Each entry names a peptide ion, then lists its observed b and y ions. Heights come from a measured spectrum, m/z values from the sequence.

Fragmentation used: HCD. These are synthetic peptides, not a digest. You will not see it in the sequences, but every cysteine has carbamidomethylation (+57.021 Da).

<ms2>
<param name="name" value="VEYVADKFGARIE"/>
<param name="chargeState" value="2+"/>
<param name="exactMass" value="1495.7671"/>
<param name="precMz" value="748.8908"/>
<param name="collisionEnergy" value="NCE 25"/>
<mz>229.118 392.182 491.250 545.304 553.304 618.822 634.835 675.364 677.314 692.373 699.357 820.468 935.495 1006.532 1105.600 1268.663</mz>
<rel_int>33 56 11 22 22 22 100 22 22 33 22 33 22 44 11 11</rel_int>
<label>"b2" "b3" "b4" "y5" "y10^2" "b11^2" "y11^2" "b12^2" "b6" "y6" "y12^2" "y7" "y8" "y9" "y10" "y11"</label>
</ms2>

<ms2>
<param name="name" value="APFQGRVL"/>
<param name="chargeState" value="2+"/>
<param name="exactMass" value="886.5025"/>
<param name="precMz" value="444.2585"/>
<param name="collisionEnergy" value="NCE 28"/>
<mz>132.102 169.097 231.170 316.166 329.177 360.214 378.711 408.740 444.293 572.352 657.347 719.420 756.415 816.473</mz>
<rel_int>9 19 1 4 2 7 3 100 25 55 2 85 2 9</rel_int>
<label>"y1" "b2" "y2" "b3" "b6^2" "y6^2" "b7^2" "y7^2" "y4" "y5" "b6" "y6" "b7" "y7"</label>
</ms2>

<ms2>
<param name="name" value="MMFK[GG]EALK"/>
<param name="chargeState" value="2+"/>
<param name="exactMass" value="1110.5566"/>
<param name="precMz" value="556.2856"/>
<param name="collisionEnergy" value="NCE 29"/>
<mz>147.113 260.197 263.088 331.234 410.157 425.245 460.277 490.765 652.295 702.414 849.483 852.374 965.458 980.523</mz>
<rel_int>18 7 25 7 3 17 12 13 1 27 100 3 4 39</rel_int>
<label>"y1" "y2" "b2" "y3" "b3" "y6^2" "y4" "y7^2" "b4" "y5" "y6" "b6" "b7" "y7"</label>
</ms2>